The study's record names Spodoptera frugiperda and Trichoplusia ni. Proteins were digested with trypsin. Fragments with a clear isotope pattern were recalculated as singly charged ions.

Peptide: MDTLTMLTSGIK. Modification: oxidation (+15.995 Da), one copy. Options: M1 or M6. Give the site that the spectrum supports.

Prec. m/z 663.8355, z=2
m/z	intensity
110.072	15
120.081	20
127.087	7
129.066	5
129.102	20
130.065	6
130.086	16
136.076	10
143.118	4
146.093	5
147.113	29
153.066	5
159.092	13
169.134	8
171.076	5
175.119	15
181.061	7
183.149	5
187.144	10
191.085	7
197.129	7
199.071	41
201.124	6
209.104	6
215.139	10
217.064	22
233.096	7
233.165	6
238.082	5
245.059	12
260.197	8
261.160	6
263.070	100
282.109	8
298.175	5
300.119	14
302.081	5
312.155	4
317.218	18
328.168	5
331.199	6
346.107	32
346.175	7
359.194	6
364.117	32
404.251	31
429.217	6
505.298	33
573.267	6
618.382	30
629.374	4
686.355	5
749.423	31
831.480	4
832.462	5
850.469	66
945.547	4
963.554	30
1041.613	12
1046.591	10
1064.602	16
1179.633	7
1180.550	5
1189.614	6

The site turns out to be M1: M(ox)DTLTMLTSGIK. b2 at 263.070, b3 at 364.117 and y8 at 850.469: consistent with M1, not with M6.

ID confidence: near certain, 99%
Annotation: y1 = 147.113 | y2 = 260.197 | y3 = 317.218 | y4 = 404.251 | y5 = 505.298 | y6 = 618.382 | y7 = 749.423 | y8 = 850.469 | y9 = 963.554 | y10 = 1064.602 | y11 = 1179.633 | b2 = 263.070 | b3 = 364.117 | b11 = 1180.550 | y1-H2O = 129.102 | y1-NH3 = 130.086 | y8-H2O = 832.462 | y9-H2O = 945.547 | y10-H2O = 1046.591 | b2-CH4SO = 199.071 | b2-H2O = 245.059 | b3-CH4SO = 300.119 | b3-H2O = 346.107 | internal TL-CO = 187.144 | internal TL-H2O = 197.129 | internal TL = 215.139 | internal TM = 233.096 | internal LTSG = 359.194